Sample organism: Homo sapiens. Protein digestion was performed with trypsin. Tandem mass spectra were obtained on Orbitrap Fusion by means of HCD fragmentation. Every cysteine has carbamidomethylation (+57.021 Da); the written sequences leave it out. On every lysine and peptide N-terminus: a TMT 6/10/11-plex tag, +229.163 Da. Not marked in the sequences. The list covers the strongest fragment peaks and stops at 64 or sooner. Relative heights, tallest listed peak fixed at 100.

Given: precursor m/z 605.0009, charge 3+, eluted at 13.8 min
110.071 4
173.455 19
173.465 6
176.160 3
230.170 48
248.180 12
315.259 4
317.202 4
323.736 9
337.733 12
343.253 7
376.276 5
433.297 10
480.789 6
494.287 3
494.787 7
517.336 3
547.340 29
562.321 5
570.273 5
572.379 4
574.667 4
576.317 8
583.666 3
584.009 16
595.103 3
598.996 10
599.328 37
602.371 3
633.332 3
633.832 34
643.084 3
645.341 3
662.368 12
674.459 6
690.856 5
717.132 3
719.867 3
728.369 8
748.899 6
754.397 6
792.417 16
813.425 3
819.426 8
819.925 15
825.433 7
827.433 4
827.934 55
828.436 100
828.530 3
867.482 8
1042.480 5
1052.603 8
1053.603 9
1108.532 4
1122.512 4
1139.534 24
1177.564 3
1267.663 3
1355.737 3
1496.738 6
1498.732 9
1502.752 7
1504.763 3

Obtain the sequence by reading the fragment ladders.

The 3+ precursor at m/z 605.0009 corresponds to a neutral mass of 1811.981 Da.

y ladder (C-terminus first), start = water + proton (19.018):
y1 376.276: +357.258 = K(+229.16)
y2 433.297: +57.021 = G
y3 547.340: +114.043 = N
y4 662.368: +115.028 = D
y5 825.433: +163.065 = Y
y7 1042.480: +217.047 = possibly C(+57.02) + G
y8 1139.534: +97.054 = P
Subtract the last y ion from the whole peptide (MH+): 673.45 = possibly K(+229.16) + S, after taking off the terminal +229.16

b series, N-terminal residue first, counted from a proton (1.007):
b1 317.202: +316.195 = S with the terminal +229.16
b2 674.459: +357.257 = K(+229.16)
b4 828.530: +154.071 = possibly G + P

Given the precursor mass, the b ion at 828.530 and the y ion at 1042.480 break bonds that are 57.01 apart: G
Given the precursor mass, the b ion at 828.530 and the y ion at 825.433 break bonds that are 160.03 apart: C(+57.02)

The matching peptide is SKPGCYDNGK; 1811.981 Da is its calculated mass.

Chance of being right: 0.99
What each peak is:
376.28,y1
433.30,y2
547.34,y3
662.37,y4
825.43,y5
1042.48,y7
1139.53,y8
570.27,y8++
748.90,y9++
317.20,b1
674.46,b2
337.73,b2++
828.53,b4
494.79,b5++
576.32,b6++
633.83,b7++
690.86,b8++
645.34,y4-NH3
1122.51,y8-NH3
599.00,prec-H2O+++
599.33,prec-NH3+++
230.17,intact tag